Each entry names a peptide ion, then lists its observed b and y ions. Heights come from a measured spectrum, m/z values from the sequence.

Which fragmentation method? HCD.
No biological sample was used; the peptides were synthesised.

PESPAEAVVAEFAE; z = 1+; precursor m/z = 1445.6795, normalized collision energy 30
[227.103, 11.00] (b2);[314.135, 39.99] (b3);[411.187, 5.00] (b4);[482.225, 27.00] (b5);[611.267, 47.00] (b6);[682.304, 93.02] (b7);[764.383, 3.00] (y7);[781.373, 100.00] (b8);[835.420, 3.00] (y8);[880.441, 50.00] (b9)
[951.478, 27.00] (b10);[1080.521, 21.00] (b11);[1132.552, 4.00] (y11);[1227.589, 8.00] (b12);[1298.626, 3.00] (b13)

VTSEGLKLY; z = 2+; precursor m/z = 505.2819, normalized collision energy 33
[182.081, 54.98] (y1);[201.123, 83.98] (b2);[295.165, 22.00] (y2);[405.224, 3.00] (y7(2+));[423.260, 58.98] (y3);[455.748, 5.00] (y8(2+));[474.219, 2.00] (b5);[536.344, 9.00] (y4);[587.304, 8.00] (b6);[593.366, 50.98] (y5)
[715.398, 7.00] (b7);[722.408, 22.00] (y6);[809.440, 100.00] (y7);[828.483, 11.00] (b8);[910.488, 49.00] (y8)

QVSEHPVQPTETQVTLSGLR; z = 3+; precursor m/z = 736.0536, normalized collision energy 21
[175.119, 5.55] (y1);[228.134, 11.11] (b2);[345.224, 19.45] (y3);[432.257, 33.33] (y4);[437.261, 5.55] (y8(2+));[453.227, 11.11] (b8(2+));[487.785, 11.11] (y9(2+));[545.341, 25.00] (y5);[552.278, 11.11] (b10(2+));[581.268, 5.55] (b5)
[616.799, 16.66] (b11(2+));[646.388, 100.00] (y6);[651.357, 61.13] (y12(2+));[667.323, 19.45] (b12(2+));[678.321, 5.55] (b6);[715.386, 11.11] (y13(2+));[731.352, 50.00] (b13(2+));[745.457, 69.43] (y7);[777.389, 8.33] (b7);[780.886, 41.67] (b14(2+))
[813.446, 8.33] (y15(2+));[831.410, 11.11] (b15(2+));[873.515, 22.22] (y8);[887.952, 5.55] (b16(2+));[905.448, 33.33] (b8);[931.468, 8.33] (b17(2+));[974.563, 22.22] (y9);[990.013, 22.22] (y18(2+));[1103.605, 11.11] (y10);[1232.591, 5.55] (b11)
[1301.706, 11.11] (y12);[1333.638, 2.78] (b12)

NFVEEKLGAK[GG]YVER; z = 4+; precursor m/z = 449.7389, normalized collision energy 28
[175.119, 23.00] (y1);[202.119, 3.00] (y3(2+));[262.119, 22.00] (b2);[283.650, 7.00] (y4(2+));[304.162, 50.00] (y2);[361.187, 11.00] (b3);[393.228, 4.00] (y9(3+));[403.230, 66.02] (y3);[404.719, 21.00] (y5(2+));[430.729, 32.01] (b7(2+))
[436.242, 6.00] (y10(3+));[440.238, 18.99] (y6(2+));[468.749, 20.00] (y7(2+));[479.256, 13.00] (y11(3+));[512.279, 18.01] (y12(3+));[525.291, 12.00] (y8(2+));[561.302, 21.00] (y13(3+));[566.293, 100.00] (y4);[589.338, 21.00] (y9(2+));[653.859, 54.98] (y10(2+))
[718.381, 77.98] (y11(2+));[767.915, 7.00] (y12(2+));[808.431, 8.00] (y5);[860.451, 22.00] (b7);[879.468, 4.00] (y6);[936.490, 23.00] (y7);[1049.574, 9.00] (y8)

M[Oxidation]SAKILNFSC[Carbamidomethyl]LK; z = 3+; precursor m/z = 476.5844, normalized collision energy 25
[147.113, 13.49] (y1);[235.075, 11.24] (b2);[254.133, 2.25] (y4(2+));[260.197, 6.74] (y2);[274.149, 1.12] (b5(2+));[306.112, 4.50] (b3);[327.668, 21.35] (y5(2+));[384.689, 5.62] (y6(2+));[387.713, 5.62] (b7(2+));[420.228, 32.59] (y3)
[434.207, 6.74] (b4);[441.231, 2.25] (y7(2+));[461.247, 2.25] (b8(2+));[507.260, 100.00] (y4);[547.291, 23.60] (b5);[561.821, 22.47] (y9(2+));[597.339, 44.95] (y10(2+));[640.855, 47.19] (y11(2+));[654.328, 84.28] (y5);[660.375, 11.24] (b6)
[768.371, 59.57] (y6);[774.418, 12.36] (b7);[881.455, 21.35] (y7);[994.539, 15.73] (y8)

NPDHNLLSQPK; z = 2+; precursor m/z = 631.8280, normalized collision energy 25
[212.103, 11.77] (b2);[244.166, 64.70] (y2);[327.130, 8.83] (b3);[372.224, 2.94] (y3);[459.256, 17.65] (y4);[464.189, 14.71] (b4);[468.767, 58.84] (y8(2+));[526.280, 50.00] (y9(2+));[572.340, 17.65] (y5);[574.807, 100.00] (y10(2+))
[578.232, 2.94] (b5);[685.424, 11.77] (y6);[691.316, 8.83] (b6);[799.467, 29.42] (y7);[804.400, 17.65] (b7);[891.432, 8.83] (b8);[936.526, 50.00] (y8);[1019.490, 32.35] (b9);[1051.553, 14.71] (y9)

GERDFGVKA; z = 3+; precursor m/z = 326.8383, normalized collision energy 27
[159.113, 4.00] (y3(2+));[172.090, 4.00] (b3(2+));[187.071, 8.00] (b2);[187.624, 6.00] (y4(2+));[218.150, 100.00] (y2);[229.603, 12.00] (b4(2+));[261.158, 4.00] (y5(2+));[303.138, 2.00] (b5(2+));[317.218, 24.00] (y3);[343.172, 16.00] (b3)
[374.240, 93.99] (y4);[396.722, 24.00] (y7(2+));[458.199, 75.98] (b4);[461.243, 10.00] (y8(2+));[521.308, 6.00] (y5);[605.268, 8.00] (b5);[662.289, 8.00] (b6);[761.358, 2.00] (b7)

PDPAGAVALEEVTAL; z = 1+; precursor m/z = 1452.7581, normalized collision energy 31
[213.087, 12.00] (b2);[310.140, 6.00] (b3);[381.177, 28.00] (b4);[438.198, 14.00] (b5);[509.235, 91.02] (b6);[608.304, 91.99] (b7);[661.340, 8.00] (y6);[679.341, 100.00] (b8);[792.425, 52.00] (b9);[921.468, 49.00] (b10)
[1050.510, 74.02] (b11);[1149.579, 37.01] (b12);[1240.678, 5.00] (y13);[1250.626, 14.00] (b13);[1321.663, 11.00] (b14)

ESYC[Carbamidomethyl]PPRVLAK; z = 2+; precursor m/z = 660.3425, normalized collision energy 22
[147.113, 14.00] (y1);[217.082, 5.00] (b2);[218.150, 16.00] (y2);[331.234, 5.00] (y3);[380.145, 10.00] (b3);[390.758, 5.00] (y7(2+));[470.773, 20.00] (y8(2+));[540.176, 22.00] (b4);[551.771, 6.00] (b9(2+));[552.305, 30.00] (y9(2+))
[586.404, 3.00] (y5);[587.290, 4.00] (b10(2+));[595.821, 26.00] (y10(2+));[683.456, 9.00] (y6);[780.509, 100.00] (y7);[940.540, 16.00] (y8);[989.451, 5.00] (b8);[1102.535, 15.00] (b9);[1173.572, 21.00] (b10)